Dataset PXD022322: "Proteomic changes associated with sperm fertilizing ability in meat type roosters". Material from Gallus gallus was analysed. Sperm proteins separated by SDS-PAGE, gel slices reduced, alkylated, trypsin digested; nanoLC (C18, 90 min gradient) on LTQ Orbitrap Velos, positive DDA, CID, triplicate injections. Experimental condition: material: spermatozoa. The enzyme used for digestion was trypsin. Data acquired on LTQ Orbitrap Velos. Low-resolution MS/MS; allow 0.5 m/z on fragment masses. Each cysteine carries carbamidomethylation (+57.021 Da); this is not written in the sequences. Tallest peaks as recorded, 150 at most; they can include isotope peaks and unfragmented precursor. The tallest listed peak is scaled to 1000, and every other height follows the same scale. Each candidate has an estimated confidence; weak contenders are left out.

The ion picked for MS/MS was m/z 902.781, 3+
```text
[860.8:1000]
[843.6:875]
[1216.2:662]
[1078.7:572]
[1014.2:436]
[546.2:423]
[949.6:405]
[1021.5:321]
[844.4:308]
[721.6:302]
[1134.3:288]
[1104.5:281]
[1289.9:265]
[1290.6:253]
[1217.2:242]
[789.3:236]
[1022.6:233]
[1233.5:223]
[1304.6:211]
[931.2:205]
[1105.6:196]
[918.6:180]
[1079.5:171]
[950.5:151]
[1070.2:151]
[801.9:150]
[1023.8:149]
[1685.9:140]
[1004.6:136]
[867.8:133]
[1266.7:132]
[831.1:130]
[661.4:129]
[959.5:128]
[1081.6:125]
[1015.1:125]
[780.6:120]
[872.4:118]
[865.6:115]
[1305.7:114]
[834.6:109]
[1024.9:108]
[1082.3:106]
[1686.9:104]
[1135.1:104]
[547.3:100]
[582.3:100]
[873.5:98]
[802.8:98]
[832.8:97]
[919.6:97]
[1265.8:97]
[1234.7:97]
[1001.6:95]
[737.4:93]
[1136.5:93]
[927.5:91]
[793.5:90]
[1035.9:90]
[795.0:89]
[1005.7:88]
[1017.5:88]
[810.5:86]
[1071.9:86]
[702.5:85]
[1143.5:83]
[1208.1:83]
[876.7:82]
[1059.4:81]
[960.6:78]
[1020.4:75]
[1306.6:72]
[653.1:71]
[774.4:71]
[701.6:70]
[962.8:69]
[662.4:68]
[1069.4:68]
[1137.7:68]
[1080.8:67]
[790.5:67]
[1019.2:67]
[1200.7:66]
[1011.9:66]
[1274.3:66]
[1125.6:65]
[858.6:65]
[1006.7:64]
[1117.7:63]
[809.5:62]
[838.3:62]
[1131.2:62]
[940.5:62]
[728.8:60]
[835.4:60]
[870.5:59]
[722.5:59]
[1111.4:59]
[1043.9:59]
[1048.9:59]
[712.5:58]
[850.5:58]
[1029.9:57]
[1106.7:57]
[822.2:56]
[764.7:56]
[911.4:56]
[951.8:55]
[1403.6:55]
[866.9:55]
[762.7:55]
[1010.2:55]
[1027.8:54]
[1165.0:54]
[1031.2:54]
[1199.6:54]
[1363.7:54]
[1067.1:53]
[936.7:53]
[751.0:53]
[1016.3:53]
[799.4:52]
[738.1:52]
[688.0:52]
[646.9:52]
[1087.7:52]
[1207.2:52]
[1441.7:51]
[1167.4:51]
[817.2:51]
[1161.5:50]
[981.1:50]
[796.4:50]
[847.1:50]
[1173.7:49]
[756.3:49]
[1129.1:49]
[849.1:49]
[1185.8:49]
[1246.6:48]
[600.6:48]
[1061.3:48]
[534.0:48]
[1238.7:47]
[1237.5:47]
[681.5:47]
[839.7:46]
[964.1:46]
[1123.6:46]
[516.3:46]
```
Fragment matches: y5 (546.2), y6 (661.4), y7 (789.3), y9 (1104.5), y10 (1233.5), y11 (1304.6), y12 (1441.7), y12^2+ (721.6), y13^2+ (795.0), y14 (1685.9), y14^2+ (843.6), y16^2+ (949.6), y17^2+ (1014.2), y18^2+ (1078.7), y20^2+ (1216.2), y21^2+ (1289.9), b8 (1021.5), b12^2+ (737.4), b13^2+ (801.9), b15^2+ (959.5), b19^2+ (1173.7), b21^2+ (1266.7), b17-H2O^2+ (1071.9), y5 iso1 (547.3), y7 iso1 (790.5), b8 iso1 (1022.6), y9 iso1 (1105.6), y10 iso1 (1234.7), y11 iso1 (1305.7), y14 iso1 (1686.9)
Peptide: KFFQEEVLPFHAEWEKDGQVSR [0.99]
Explained intensity: 40% | Backbone bonds with an ion: 16 of 21 | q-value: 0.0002 | Precursor neutral mass: 2705.321 Da | Order not fixed by the main ion series: F3-Q4, V7-L8, W14-E15, G18-Q19, V20-S21